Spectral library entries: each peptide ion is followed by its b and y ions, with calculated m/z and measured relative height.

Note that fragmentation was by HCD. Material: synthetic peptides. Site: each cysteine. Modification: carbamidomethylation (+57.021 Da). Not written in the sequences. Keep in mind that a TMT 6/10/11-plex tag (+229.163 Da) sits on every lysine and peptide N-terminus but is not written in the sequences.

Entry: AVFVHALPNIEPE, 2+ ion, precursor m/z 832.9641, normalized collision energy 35
148.060	6	y1+
245.113	53	y2+
301.207	4	b1+
400.276	12	b2+
427.758	100	b6++
484.300	35	b7++
532.826	2	b8++
547.344	24	b3+
589.848	23	b9++
646.413	52	b4+
698.336	3	y6+
710.911	6	b11++
783.471	31	b5+
854.509	40	b6+
967.593	28	b7+
1178.688	2	b9+

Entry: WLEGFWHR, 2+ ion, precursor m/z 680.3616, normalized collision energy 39
175.119	100	y1+
312.178	11	y2+
416.250	33	b1+
498.257	4	y3+
529.334	13	b2+
593.306	2	b7++
645.326	2	y4+
658.376	20	b3+
702.347	29	y5+
715.398	18	b4+
831.390	12	y6+
862.466	39	b5+
944.474	19	y7+
1048.545	13	b6+
1185.604	9	b7+

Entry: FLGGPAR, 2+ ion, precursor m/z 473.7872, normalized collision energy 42
175.119	85	y1+
229.130	6	y5++
246.156	2	y2+
343.209	7	y3+
377.239	52	b1+
400.230	8	y4+
457.252	25	y5+
490.323	20	b2+
547.344	27	b3+
570.336	22	y6+
604.366	100	b4+
701.418	5	b5+

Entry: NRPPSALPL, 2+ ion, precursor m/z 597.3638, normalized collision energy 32
229.155	13	y2+
342.239	1	y3+
344.213	1	b1+
391.230	1	b5++
426.748	3	b6++
483.290	6	b7++
500.314	1	b2+
531.817	2	b8++
597.361	100	y6+
694.420	1	b4+
781.452	1	b5+
850.515	1	y8+
852.489	1	b6+
965.573	5	b7+

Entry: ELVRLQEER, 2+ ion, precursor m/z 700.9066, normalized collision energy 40
175.119	100	y1+
304.162	86	y2+
359.213	38	b1+
364.237	7	b4++
420.779	2	b5++
433.204	4	y3+
465.262	2	y7++
472.297	37	b2+
484.808	6	b6++
521.804	17	y8++
549.329	7	b7++
561.263	4	y4+
571.365	29	b3+
613.851	18	b8++
674.347	18	y5+
727.466	8	b4+
830.448	2	y6+
840.550	6	b5+
929.516	3	y7+
968.609	6	b6+
1042.600	7	y8+
1097.652	23	b7+

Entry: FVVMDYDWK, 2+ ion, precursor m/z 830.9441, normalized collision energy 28
376.276	17	y1+
377.239	35	b1+
476.307	36	b2+
562.355	100	y2+
575.375	29	b3+
677.382	8	y3+
706.416	12	b4+
821.443	41	b5+
840.445	33	y4+
955.472	9	y5+
984.506	3	b6+
1086.513	11	y6+
1099.533	38	b7+
1185.581	10	y7+
1284.650	7	y8+

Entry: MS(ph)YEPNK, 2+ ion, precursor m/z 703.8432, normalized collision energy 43
361.211	45	b1+
376.276	51	y1+
490.319	16	y2+
528.209	1	b2+
587.371	100	y3+
716.414	8	y4+
820.315	1	b4+
879.477	4	y5+

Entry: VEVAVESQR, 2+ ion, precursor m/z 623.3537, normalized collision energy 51
175.119	74	y1+
303.178	10	y2+
329.239	34	b1+
390.210	23	y3+
458.281	100	b2+
519.252	3	y4+
557.350	69	b3+
618.321	5	y5+
628.387	65	b4+
689.358	6	y6+
727.455	10	b5+
788.426	5	y7+
856.498	2	b6+
917.469	3	y8+